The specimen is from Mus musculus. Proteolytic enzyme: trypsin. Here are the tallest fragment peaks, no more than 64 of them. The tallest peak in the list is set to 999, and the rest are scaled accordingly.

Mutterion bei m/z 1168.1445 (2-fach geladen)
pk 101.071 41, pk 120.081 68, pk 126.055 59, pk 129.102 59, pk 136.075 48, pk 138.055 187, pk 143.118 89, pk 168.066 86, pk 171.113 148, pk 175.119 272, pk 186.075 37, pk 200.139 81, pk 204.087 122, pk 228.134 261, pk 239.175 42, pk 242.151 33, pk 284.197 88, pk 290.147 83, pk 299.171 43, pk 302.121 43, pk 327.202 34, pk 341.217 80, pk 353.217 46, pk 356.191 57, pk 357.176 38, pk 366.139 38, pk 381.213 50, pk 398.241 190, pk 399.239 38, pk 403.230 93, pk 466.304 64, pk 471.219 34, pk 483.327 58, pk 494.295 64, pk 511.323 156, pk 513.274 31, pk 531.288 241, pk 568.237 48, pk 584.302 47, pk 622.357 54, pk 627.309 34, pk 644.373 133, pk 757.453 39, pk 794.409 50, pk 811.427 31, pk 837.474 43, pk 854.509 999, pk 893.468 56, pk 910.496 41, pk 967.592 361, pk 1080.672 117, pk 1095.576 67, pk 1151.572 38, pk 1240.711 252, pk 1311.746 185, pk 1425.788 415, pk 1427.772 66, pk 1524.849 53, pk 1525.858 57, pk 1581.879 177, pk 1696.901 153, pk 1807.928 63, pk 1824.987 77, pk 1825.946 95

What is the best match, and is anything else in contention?
AVLNLQDGVNAC[+57.0215]ILPLLQIDR
Confidence in the match: near certain, 99%

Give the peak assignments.
y1 at 175.119, y2 at 290.147, y3 at 403.230, y4 at 531.288, y5 at 644.373, y6 at 757.453, y7 at 854.509, y8 at 967.592, y9 at 1080.672, y10 at 1240.711, y11 at 1311.746, y12 at 1425.788, y13 at 1524.849, y14 at 1581.879, y15 at 1696.901, b2 at 171.113, b3 at 284.197, b4 at 398.241, b5 at 511.323, b8 at 811.427, b9 at 910.496, b11 at 1095.576, y4-H2O at 513.274, y7-NH3 at 837.474, y16-NH3 at 1807.928, b4-NH3 at 381.213, b5-NH3 at 494.295, b6-NH3 at 622.357, b8-NH3 at 794.409, b9-NH3 at 893.468, a2 at 143.118, a5 at 483.327, LN-CO internal at 200.139, LN internal at 228.134, LQ internal at 242.151, VLN internal at 327.202, LNL internal at 341.217, NLQ internal at 356.191, LQD internal at 357.176, NLQD internal at 471.219, immonium Q at 101.071, y13 13C at 1525.858